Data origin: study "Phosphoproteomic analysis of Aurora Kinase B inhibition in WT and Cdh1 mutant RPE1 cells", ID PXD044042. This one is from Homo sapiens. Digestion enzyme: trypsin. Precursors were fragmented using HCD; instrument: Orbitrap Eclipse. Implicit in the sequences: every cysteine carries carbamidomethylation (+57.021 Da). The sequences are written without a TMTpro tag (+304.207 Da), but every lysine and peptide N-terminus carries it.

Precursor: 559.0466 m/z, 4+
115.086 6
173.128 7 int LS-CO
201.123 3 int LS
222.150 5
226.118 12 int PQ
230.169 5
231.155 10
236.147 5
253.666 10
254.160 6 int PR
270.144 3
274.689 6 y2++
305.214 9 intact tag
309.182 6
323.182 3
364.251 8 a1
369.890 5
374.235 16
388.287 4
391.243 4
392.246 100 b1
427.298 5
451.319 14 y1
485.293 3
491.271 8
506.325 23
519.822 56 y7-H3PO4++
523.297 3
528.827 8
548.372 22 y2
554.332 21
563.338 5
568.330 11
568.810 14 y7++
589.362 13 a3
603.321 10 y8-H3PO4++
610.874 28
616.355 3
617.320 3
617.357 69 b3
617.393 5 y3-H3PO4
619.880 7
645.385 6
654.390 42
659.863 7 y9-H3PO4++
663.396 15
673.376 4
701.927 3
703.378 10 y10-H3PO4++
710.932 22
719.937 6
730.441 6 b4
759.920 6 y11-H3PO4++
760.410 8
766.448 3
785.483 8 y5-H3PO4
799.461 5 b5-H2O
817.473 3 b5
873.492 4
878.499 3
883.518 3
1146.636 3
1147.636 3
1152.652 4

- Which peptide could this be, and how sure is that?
  SPQLSLS[Phospho]PRPAS[Phospho]PK - 0.98

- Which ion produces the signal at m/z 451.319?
  Peak m/z 451.319 -> y1: the last residue (K), charge 1+.